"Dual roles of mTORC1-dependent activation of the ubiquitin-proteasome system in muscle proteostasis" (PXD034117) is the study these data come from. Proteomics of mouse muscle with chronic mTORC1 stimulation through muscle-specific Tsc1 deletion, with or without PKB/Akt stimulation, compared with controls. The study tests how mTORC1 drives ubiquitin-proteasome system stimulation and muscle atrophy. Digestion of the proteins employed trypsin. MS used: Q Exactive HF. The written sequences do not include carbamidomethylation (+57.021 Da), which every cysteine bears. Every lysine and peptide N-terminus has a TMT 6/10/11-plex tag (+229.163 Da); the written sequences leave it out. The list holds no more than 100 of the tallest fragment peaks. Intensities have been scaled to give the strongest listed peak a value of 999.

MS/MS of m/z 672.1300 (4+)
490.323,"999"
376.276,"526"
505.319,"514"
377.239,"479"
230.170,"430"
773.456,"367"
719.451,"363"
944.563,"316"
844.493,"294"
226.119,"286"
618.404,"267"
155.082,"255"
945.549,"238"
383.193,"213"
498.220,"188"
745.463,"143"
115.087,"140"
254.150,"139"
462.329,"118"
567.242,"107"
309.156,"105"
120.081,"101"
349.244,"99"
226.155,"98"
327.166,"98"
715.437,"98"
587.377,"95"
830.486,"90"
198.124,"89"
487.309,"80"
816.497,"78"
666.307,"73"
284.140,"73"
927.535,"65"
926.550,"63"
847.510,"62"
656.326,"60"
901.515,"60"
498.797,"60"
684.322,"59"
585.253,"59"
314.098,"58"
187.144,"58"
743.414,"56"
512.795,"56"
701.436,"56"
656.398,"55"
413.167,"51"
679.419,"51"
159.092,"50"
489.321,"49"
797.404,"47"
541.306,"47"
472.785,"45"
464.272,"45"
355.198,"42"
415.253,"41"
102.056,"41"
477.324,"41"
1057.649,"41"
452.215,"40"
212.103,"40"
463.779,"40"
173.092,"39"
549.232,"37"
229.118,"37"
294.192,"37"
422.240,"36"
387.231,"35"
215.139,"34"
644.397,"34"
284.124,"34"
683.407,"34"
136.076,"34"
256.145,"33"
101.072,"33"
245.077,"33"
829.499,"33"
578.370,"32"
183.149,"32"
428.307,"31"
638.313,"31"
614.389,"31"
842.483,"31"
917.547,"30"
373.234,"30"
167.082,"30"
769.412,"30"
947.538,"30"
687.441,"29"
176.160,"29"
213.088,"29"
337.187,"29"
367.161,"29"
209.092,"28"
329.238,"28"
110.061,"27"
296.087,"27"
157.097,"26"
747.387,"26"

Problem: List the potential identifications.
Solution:
1. FLPWATPGVEDSVLPQTLEK	99%

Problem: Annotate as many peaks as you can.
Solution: 490.32 = b2; 376.28 = y1; 505.32 = y2; 377.24 = b1; 230.17 = whole tag; 773.46 = b4; 719.45 = y4; 944.56 = y6; 844.49 = b5; 226.12 = internal PQ; 618.40 = y3; 155.08 = internal PG; 945.55 = b6; 383.19 = internal PGVE; 498.22 = internal PGVED; 745.46 = a4; 254.15 = internal PGV; 462.33 = a2; 309.16 = internal PQT-H2O; 120.08 = immonium F; 349.24 = a1; 327.17 = internal PQT; 587.38 = b3; 830.49 = y5-NH3; 198.12 = internal PQ-CO; 487.31 = y2-H2O; 816.50 = a5; 284.14 = internal PW; 927.54 = b6-H2O; 926.55 = y6-H2O; 847.51 = y5; 585.25 = internal PGVEDS; 187.14 = internal TL-CO; 701.44 = y4-H2O; 159.09 = immonium W; 472.79 = y6++; 464.27 = y6-NH3++; 355.20 = internal TPGV; 415.25 = y5-H2O++; 102.06 = immonium E; 1057.65 = y7; 463.78 = y6-H2O++; 173.09 = internal AT; 229.12 = internal VE; 215.14 = internal TL; 256.15 = internal PW-CO; 101.07 = immonium Q; 245.08 = internal ED; 829.50 = y5-H2O; 917.55 = a6; 157.10 = internal GV